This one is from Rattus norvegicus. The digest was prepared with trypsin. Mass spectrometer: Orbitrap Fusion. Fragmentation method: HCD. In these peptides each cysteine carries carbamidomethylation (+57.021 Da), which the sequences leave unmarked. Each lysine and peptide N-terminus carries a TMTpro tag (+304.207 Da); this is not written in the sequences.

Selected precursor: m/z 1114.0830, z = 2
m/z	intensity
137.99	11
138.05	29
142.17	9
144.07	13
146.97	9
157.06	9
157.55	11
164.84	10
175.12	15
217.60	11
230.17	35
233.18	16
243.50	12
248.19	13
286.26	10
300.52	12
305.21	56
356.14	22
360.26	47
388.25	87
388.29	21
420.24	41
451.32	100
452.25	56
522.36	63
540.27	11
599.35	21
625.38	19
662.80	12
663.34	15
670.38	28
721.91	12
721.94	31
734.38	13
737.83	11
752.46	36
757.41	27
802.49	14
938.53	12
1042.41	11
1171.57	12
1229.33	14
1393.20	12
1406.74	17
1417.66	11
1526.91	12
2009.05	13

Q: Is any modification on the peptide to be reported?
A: Yes, this peptide carries oxidation on M1.

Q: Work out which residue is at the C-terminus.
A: Lysine (K)

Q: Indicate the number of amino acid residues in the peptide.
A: It contains 15 residues.

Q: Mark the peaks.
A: 451.32 y1, 522.36 y2, 752.46 y4, 938.53 y6, 1406.74 y10, 452.25 b1, 663.34 b3, 734.38 b4, 599.35 b3-CH4SO, 670.38 b4-CH4SO, 757.41 b5-CH4SO, 356.14 internal PEE, 540.27 internal PEELA, 305.21 cleaved tag

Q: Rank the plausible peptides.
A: M[Oxidation]PNASPEELADMVAK (0.99)

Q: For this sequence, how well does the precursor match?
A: The theoretical value, m/z 1114.0833, yields a relative error of -0.3 ppm.

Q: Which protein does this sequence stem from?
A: Vitamin D-binding protein (Gc, P04276), residues 430 to 444.

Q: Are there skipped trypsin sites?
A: Zero missed sites.